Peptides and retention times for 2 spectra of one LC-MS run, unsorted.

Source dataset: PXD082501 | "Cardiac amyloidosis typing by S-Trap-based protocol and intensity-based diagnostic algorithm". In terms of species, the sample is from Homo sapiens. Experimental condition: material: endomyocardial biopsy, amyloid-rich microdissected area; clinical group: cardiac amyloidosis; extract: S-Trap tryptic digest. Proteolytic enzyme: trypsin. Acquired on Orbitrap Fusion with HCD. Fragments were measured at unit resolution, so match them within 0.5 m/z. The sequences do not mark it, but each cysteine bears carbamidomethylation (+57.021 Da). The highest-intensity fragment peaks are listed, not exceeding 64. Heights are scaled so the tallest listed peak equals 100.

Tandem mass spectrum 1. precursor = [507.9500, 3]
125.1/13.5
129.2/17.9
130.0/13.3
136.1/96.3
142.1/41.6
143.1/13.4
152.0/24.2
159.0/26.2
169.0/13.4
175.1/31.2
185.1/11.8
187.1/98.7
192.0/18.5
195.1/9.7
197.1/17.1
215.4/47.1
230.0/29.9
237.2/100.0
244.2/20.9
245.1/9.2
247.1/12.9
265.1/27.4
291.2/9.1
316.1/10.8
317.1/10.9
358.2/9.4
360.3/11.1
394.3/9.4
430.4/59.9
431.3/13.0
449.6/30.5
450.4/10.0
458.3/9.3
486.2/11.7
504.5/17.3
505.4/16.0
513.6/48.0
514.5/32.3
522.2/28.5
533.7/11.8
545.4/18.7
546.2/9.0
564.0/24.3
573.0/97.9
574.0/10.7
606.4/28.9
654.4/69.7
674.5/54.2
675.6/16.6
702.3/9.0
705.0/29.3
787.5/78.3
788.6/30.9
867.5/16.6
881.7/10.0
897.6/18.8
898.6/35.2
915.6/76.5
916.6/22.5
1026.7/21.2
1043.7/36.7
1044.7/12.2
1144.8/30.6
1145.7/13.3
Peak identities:
175.1,y1 +R
430.4,y3 +LK(me)
545.4,y4 +D
674.5,y5 +E
787.5,y6 +L
394.3,y6++
915.6,y7 +Q
458.3,y7++
1043.7,y8 +Q
522.2,y8++
1144.8,y9 +T
573.0,y9++
654.4,y10++ +Y
705.0,y11++ +T
215.4,b2 +LT
897.6,y7-H2O
1026.7,y8-NH3
564.0,y9-H2O++
197.1,b2-H2O
360.3,b3-H2O
187.1,a2
136.1,Y immonium
431.3,y3 13C
546.2,y4 13C
675.6,y5 13C
788.6,y6 13C
916.6,y7 13C
1044.7,y8 13C
1145.7,y9 13C
Best hit: LTYTQQLEDLK(me)R 0.90
Elution time: 46.5 minutes

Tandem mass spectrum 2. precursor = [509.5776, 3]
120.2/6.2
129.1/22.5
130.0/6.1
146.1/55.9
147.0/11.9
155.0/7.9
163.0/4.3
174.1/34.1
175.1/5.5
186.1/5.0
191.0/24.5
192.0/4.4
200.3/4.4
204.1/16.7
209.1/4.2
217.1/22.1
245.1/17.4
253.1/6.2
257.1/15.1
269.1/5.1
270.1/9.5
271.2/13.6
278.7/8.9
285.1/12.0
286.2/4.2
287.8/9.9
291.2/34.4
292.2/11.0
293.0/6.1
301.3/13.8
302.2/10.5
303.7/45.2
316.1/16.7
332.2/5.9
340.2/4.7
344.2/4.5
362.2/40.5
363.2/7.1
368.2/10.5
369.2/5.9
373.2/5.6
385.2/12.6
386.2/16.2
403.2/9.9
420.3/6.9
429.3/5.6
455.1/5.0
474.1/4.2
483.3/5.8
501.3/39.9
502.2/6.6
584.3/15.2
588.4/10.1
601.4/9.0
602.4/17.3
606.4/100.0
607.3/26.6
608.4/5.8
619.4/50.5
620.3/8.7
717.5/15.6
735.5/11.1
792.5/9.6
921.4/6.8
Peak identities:
204.1,y2 +GK
291.2,y3 +S
146.1,y3++
362.2,y4 +A
606.4,y6 +PF
303.7,y6++
735.5,y7 +E
200.3,b2 +KA
271.2,b3 +A
386.2,b4 +D
501.3,b5 +D
602.4,b6 +T
792.5,b7 +W(kyn)
921.4,b8 +E
129.1,y1-H2O
186.1,y2-H2O
344.2,y4-H2O
588.4,y6-H2O
253.1,b3-H2O
584.3,b6-H2O
368.2,y7++ or b4-H2O
120.2,F immonium
363.2,y4 13C
502.2,b5 13C
607.3,y6 13C
Best hit: KAADDTW(kyn)EPFASGK 0.90
Elution time: 43.8 minutes